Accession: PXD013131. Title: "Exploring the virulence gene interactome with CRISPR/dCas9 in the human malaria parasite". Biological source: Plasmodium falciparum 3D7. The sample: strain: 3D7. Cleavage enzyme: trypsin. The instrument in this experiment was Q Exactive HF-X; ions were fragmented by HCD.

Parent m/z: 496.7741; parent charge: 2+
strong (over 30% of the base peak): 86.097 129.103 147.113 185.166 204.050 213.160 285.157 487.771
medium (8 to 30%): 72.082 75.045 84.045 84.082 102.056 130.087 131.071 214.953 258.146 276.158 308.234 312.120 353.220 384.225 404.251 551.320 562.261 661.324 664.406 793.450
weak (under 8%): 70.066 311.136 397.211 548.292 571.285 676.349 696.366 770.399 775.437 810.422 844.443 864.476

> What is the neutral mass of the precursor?
991.534 Da [(m/z − 1.00728) × 2].

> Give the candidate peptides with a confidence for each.
QAELFKEK
Estimated probability: 99%

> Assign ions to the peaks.
84.045 E-H2O immonium, 84.082 K-NH3 immonium, 86.097 L/I immonium, 102.056 E immonium, 129.103 y1-H2O, 130.087 y1-NH3, 147.113 y1, 258.146 y2-H2O, 276.158 y2, 311.136 b3-H2O, 312.120 b3-NH3, 404.251 y3, 487.771 precursor-H2O(2+), 551.320 y4, 571.285 b5-H2O, 664.406 y5, 775.437 y6-H2O, 793.450 y6, 864.476 y7

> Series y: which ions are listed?
y1, y2, y3, y4, y5, y6 and y7.

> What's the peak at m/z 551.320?
The signal at m/z 551.320 is annotated y4: the last 4 residues (FKEK), charge 1+.

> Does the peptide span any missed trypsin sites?
1, namely after K6.